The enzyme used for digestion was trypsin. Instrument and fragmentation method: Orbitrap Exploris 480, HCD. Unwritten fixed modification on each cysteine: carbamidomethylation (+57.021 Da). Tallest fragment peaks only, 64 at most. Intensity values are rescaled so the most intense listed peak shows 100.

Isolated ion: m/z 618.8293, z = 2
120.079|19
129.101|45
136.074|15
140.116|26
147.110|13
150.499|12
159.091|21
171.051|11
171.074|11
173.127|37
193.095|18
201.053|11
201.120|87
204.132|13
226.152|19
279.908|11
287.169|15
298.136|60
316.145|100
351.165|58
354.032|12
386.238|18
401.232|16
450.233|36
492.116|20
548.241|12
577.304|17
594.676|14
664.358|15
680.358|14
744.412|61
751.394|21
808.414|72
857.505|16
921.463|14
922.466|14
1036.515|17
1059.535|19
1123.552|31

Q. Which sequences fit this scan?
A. ISDIGSTIVM[+15.9949]GK
Confidence: almost certain, 99%

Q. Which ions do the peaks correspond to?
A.
m/z 129.10: y1-H2O+
m/z 147.11: y1+
m/z 173.13: a2+
m/z 201.12: b2+
m/z 204.13: y2+
m/z 287.17: y3-CH4SO+
m/z 298.14: b3-H2O+
m/z 316.15: b3+
m/z 351.17: y3+
m/z 386.24: y4-CH4SO+
m/z 401.23: int. STIV
m/z 450.23: y4+
m/z 664.36: y6+
m/z 744.41: y8-CH4SO+
m/z 751.39: y7+
m/z 808.41: y8+
m/z 1036.52: y10+
m/z 1123.55: y11+